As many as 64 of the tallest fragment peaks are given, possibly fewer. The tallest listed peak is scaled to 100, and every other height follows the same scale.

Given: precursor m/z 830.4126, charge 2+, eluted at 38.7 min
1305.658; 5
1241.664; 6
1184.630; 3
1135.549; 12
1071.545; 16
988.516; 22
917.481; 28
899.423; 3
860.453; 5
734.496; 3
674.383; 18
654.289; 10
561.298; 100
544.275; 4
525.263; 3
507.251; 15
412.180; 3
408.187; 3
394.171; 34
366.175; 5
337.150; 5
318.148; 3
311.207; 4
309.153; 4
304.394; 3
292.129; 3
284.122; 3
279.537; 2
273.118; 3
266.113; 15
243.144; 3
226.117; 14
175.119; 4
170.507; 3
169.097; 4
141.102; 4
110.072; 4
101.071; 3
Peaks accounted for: PA-CO internal 141.102, PA internal 169.097, y1 175.119, GPA internal 226.117, b3-H2O 266.113, b3 284.122, GLM[+15.9949] internal 318.148, b4-H2O 337.150, b5-H2O 394.171, b5 412.180, b6-H2O 507.251, b6 525.263, y5-NH3 544.275, y5 561.298, b7-H2O 654.289, y6 674.383, y7 860.453, y8 917.481, y9 988.516, y10 1135.549, y11-CH4SO 1184.630, y12-CH4SO 1241.664, y12 1305.658
Peptide call: EGPAGLM[+15.9949]AGWIPTSTR
Match probability: 0.99
Other candidates: n/a
Modifications: oxidation on M7; Chemical formula: C72H114N20O23S; Monoisotopic mass: 1658.8086 Da; Bond coverage: 10 of 15; Protein: Mitochondrial 2-oxoglutarate/malate carrier protein (PCOR1329_LOCUS76855, A0ABN9XIA0); Precursor neutral mass: 1658.811 Da

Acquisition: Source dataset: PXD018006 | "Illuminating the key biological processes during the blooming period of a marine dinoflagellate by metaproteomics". Species sampled: Prorocentrum donghaiense. Conditions of this sample: material: cells (field phytoplankton); setting: coastal sea, dinoflagellate bloom area; extract: tryptic peptides, high-pH reversed-phase fraction. Protease used: trypsin. Data were collected with HCD fragmentation on Q Exactive HF.